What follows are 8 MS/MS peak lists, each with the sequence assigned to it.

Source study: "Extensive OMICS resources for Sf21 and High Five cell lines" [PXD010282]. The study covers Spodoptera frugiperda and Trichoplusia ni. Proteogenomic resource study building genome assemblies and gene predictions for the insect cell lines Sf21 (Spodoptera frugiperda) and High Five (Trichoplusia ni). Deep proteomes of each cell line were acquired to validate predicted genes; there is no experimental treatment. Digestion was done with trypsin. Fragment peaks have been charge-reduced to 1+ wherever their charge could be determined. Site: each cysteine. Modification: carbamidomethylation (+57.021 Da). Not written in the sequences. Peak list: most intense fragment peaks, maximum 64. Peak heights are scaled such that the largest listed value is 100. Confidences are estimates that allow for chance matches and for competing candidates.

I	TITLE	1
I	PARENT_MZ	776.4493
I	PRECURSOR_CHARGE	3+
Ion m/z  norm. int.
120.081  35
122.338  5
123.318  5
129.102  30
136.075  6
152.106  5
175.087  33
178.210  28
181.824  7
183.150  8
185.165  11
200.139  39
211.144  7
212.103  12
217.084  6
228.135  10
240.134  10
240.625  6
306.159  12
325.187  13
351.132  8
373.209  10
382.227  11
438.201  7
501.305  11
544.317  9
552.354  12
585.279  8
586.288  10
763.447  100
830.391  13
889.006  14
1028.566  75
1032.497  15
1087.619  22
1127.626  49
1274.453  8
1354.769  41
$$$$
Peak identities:
373.209  y3 +PEK
501.305  y4 +K
1028.566  y9
1127.626  y10 +V
1354.769  y12 +NI
228.135  b2 +NI
552.354  b5 +KPV
763.447  b7 +PN
382.227  b7^2+
1087.619  b10 +PLN
544.317  b10^2+
129.102  y1-H2O
200.139  a2
183.150  PL-CO internal
211.144  PL internal
212.103  PN internal
325.187  NPL internal
Candidate sequences:
#1 NIKPVPNPLNIVGDIIEKPEK [high]
Modifications: none | Theoretical neutral mass: 2326.3260 Da | Order not fixed by the main ion series: N1-I2, K3-V5, P6-N7, P8-L9, G13-E17, P19-K21

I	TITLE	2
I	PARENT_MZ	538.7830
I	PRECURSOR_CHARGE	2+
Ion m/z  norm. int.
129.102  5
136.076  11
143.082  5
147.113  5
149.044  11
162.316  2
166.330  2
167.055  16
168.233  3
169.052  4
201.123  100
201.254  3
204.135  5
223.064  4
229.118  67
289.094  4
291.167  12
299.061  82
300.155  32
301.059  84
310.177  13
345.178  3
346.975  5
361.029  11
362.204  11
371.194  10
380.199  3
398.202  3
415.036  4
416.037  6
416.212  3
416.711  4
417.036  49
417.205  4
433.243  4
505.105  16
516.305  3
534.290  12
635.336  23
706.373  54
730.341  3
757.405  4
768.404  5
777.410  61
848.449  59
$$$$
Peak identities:
147.113  y1 +K
204.135  y2 +G
291.167  y3 +S
362.204  y4 +A
433.243  y5 +A
534.290  y6 +T
635.336  y7 +T
706.373  y8 +A
777.410  y9 +A
848.449  y10 +A
229.118  b2 +DL
300.155  b3 +A
371.194  b4 +A
129.102  y1-H2O
345.178  y4-NH3
416.212  y5-NH3
201.123  a2
143.082  AA internal
Candidate sequences:
#1 DLAAATTAASGK [very high]
Modifications: none | Theoretical neutral mass: 1075.5510 Da | Order not fixed by the main ion series: D1-L2

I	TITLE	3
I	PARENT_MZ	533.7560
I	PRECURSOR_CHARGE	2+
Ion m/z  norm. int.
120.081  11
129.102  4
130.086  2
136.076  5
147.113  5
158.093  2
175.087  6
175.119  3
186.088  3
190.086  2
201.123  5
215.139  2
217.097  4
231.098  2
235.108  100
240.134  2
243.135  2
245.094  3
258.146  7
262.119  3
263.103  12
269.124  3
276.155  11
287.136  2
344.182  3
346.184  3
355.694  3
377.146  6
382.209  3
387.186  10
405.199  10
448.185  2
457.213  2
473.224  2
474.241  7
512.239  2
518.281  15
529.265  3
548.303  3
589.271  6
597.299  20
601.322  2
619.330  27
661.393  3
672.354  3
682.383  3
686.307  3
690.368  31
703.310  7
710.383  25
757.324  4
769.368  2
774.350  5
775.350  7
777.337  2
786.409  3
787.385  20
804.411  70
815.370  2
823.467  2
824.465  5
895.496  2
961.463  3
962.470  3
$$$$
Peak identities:
147.113  y1 +K
276.155  y2 +E
405.199  y3 +E
518.281  y4 +L
619.330  y5 +T
690.368  y6 +A
804.411  y7 +N
263.103  b2 +DF
377.146  b3 +N
448.185  b4 +A
129.102  y1-H2O
130.086  y1-NH3
258.146  y2-H2O
387.186  y3-H2O
601.322  y5-H2O
672.354  y6-H2O
787.385  y7-NH3
245.094  b2-H2O
235.108  a2
158.093  NA-CO internal
186.088  NA internal
215.139  TL internal
243.135  LE internal
262.119  FN internal
269.124  NAT-H2O internal
287.136  NAT internal
344.182  TLE internal
473.224  TLEE internal
120.081  imm F
Candidate sequences:
#1 DFNATLEEK [very high]
Modifications: none | Theoretical neutral mass: 1065.4979 Da | Order not fixed by the main ion series: D1-F2

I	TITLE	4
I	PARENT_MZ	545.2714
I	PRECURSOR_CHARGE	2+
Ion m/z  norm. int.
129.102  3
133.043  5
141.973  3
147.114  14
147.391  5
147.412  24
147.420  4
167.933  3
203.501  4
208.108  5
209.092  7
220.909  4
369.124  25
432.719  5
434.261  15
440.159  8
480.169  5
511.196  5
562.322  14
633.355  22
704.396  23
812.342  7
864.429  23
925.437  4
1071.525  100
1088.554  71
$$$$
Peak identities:
147.114  y1 +K
434.261  y4 +SSL
562.322  y5 +Q
633.355  y6 +A
704.396  y7 +A
864.429  y8 +C
432.719  y8^2+
129.102  y1-H2O
208.108  b2-H2O
209.092  b2-NH3
369.124  b3-NH3
440.159  b4-NH3
511.196  b5-NH3
812.342  b8-H2O
133.043  imm C(cam)
Candidate sequences:
#1 QPCAAQSSLK [very high]
Modifications: only the fixed ones | Theoretical neutral mass: 1088.5284 Da | Order not fixed by the main ion series: Q1-P2, S7-L9

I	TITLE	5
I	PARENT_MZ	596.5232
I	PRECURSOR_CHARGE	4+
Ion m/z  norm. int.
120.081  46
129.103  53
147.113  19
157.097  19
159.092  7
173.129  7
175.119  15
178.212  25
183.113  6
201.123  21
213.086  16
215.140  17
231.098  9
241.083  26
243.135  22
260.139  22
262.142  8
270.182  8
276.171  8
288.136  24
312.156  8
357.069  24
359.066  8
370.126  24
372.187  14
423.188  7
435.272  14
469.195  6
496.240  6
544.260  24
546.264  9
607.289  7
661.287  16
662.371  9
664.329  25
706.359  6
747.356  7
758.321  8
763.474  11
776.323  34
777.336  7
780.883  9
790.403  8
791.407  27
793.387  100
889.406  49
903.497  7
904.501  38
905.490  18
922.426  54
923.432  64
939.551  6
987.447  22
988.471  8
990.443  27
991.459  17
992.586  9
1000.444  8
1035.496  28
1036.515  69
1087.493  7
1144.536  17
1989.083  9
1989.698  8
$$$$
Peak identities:
147.113  y1 +K
262.142  y2 +D
546.264  y4 +HF
661.287  y5 +D
776.323  y6 +D
889.406  y7 +L
990.443  y8 +T
1087.493  y9 +P
544.260  y9^2+
1144.536  y10 +G
129.103  y1-H2O
758.321  y6-H2O
607.289  y11-H2O^2+
241.083  b2-H2O
370.126  b3-H2O
469.195  b4-H2O
987.447  b8-H2O
231.098  a2
372.187  KQD internal
120.081  imm F
Candidate sequences:
#1 EEEVFKQDFSGPTLDDHFDK [high]
Modifications: none | Theoretical neutral mass: 2382.0652 Da | Order not fixed by the main ion series: E1-S10, H17-F18

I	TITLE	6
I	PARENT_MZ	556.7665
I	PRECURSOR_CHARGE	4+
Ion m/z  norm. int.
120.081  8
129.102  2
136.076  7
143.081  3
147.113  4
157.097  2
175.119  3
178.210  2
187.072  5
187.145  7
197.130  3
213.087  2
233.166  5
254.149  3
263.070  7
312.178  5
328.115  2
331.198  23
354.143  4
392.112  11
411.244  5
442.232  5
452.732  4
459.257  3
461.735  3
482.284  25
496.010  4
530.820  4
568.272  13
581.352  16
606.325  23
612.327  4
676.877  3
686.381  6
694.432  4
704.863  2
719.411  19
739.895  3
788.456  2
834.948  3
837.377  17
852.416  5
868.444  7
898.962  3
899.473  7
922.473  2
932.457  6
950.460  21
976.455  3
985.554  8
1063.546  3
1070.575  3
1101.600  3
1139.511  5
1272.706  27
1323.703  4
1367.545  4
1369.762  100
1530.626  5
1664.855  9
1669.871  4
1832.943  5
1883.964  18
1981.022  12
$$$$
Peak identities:
175.119  y1 +R
312.178  y2 +H
411.244  y3 +V
482.284  y4 +A
581.352  y5 +V
694.432  y6 +L
985.554  y8 +QY
739.895  y13^2+
1664.855  y15 +DA
868.444  y16^2+ +A
1832.943  y17 +P
263.070  b2 +M[Oxidation]D
392.112  b3 +E
1367.545  b13
1530.626  b14 +Y
328.115  b3-CH4SO
136.076  imm Y
Candidate sequences:
#1 M[Oxidation]DEPADADAGHIQYLVAVHR [very high]
Modifications: oxidation on M1 | Theoretical neutral mass: 2223.0379 Da | Order not fixed by the main ion series: M1-D2, D6-A7, D8-I12

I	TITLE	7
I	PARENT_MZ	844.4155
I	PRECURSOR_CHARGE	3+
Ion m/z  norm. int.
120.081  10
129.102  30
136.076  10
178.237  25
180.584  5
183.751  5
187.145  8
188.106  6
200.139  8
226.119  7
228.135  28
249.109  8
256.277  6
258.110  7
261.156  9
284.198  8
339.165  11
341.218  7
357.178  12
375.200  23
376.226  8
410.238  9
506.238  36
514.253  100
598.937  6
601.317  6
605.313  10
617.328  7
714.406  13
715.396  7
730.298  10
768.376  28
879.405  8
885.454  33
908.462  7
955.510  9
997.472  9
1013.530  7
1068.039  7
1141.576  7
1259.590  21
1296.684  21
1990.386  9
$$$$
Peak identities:
261.156  y2 +NK
375.200  y3 +N
188.106  y3^2+
506.238  y4 +M
605.313  y5 +V
768.376  y6 +Y
997.472  y8 +TQ
1259.590  y10 +DF
601.317  b5
714.406  b6 +L
129.102  y1-H2O
879.405  y7-NH3
1141.576  b10-H2O
120.081  imm F
136.076  imm Y
Candidate sequences:
#1 TKEELLTNETLDFTQYVMNNK [high]
Modifications: none | Theoretical neutral mass: 2530.2261 Da | Order not fixed by the main ion series: T1-L5, T7-L11, D12-F13, T14-Q15, N20-K21

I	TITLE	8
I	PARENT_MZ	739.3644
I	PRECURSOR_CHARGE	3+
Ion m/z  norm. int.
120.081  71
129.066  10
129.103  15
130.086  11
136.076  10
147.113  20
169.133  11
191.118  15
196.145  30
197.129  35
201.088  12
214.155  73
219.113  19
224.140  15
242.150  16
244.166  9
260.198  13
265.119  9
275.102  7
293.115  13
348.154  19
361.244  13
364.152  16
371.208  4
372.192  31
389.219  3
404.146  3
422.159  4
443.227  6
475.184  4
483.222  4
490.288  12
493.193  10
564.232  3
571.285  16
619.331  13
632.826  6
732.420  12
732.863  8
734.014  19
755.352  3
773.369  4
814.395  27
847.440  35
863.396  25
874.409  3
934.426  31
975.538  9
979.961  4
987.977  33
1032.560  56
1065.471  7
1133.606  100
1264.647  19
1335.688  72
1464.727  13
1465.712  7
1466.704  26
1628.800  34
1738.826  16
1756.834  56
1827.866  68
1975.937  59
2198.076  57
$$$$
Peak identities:
147.113  y1 +K
260.198  y2 +I
361.244  y3 +T
490.288  y4 +E
619.331  y5 +E
732.420  y6 +I
847.440  y7 +D
975.538  y8 +K
1032.560  y9 +G
1133.606  y10 +T
1264.647  y11 +M
632.826  y11^2+
1335.688  y12 +A
1464.727  y13 +E
732.863  y13^2+
814.395  y14^2+ +Y
1756.834  y15 +E
1827.866  y16 +A
987.977  y17^2+ +F
242.150  b2 +QI
389.219  b3 +F
129.103  y1-H2O
130.086  y1-NH3
1738.826  y15-H2O
224.140  b2-H2O
371.208  b3-H2O
372.192  b3-NH3
443.227  b4-NH3
571.285  b5-H2O
863.396  b7-H2O
934.426  b8-H2O
1065.471  b9-H2O
214.155  a2
191.118  FA-CO internal
201.088  AE internal
219.113  FA internal
265.119  EY-CO internal
275.102  EY-H2O internal
293.115  EY internal
348.154  FAE internal
364.152  AEY internal
404.146  EYE-H2O internal
422.159  EYE internal
493.193  AEYE internal
120.081  imm F
136.076  imm Y
Candidate sequences:
#1 QIFAEYEAMTGKDIEETIK [very high]
Modifications: none | Theoretical neutral mass: 2215.0719 Da | Order not fixed by the main ion series: Q1-I2